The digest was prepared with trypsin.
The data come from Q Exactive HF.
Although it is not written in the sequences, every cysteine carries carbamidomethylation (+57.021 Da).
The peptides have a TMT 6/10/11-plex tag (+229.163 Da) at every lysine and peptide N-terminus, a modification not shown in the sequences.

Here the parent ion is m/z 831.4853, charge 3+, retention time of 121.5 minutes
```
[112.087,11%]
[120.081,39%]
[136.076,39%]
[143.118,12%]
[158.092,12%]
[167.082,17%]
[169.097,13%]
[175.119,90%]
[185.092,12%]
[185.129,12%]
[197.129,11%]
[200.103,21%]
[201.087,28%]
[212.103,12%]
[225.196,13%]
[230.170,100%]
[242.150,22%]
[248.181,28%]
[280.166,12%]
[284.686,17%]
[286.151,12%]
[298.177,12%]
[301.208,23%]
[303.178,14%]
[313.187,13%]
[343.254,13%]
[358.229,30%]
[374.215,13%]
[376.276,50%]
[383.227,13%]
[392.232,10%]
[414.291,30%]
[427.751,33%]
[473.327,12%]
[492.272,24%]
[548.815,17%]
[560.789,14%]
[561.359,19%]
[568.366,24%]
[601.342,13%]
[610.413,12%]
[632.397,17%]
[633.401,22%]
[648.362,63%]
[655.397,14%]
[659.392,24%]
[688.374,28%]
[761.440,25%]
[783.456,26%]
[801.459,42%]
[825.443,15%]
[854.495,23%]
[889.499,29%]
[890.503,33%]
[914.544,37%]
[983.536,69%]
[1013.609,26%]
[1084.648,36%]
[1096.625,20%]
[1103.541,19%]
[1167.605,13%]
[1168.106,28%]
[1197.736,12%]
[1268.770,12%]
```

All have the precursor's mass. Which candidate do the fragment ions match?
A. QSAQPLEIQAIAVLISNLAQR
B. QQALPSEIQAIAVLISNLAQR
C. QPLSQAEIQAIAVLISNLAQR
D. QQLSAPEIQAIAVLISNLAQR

Choice C, QPLSQAEIQAIAVLISNLAQR. Totals of matched b and y ions: 15 for A, 15 for B, 18 for C and 15 for D.

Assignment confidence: near certain, 99%
Peak labels:
230.170 → cleaved tag
175.119 → y1
983.536 → b7
801.459 → y7
914.544 → y8
1084.648 → y10
358.229 → b1
688.374 → y6
783.456 → b5
1013.609 → y9
568.366 → b3
854.495 → b6
1096.625 → b8
655.397 → b4
303.178 → y2
313.187 → internal IQA
601.342 → y5
374.215 → y3
280.166 → internal PLS-18
158.092 → y1-17
1268.770 → y12
286.151 → y2-17
1197.736 → y11
298.177 → internal PLS
112.087 → immonium R-17
392.232 → y7-18(2+)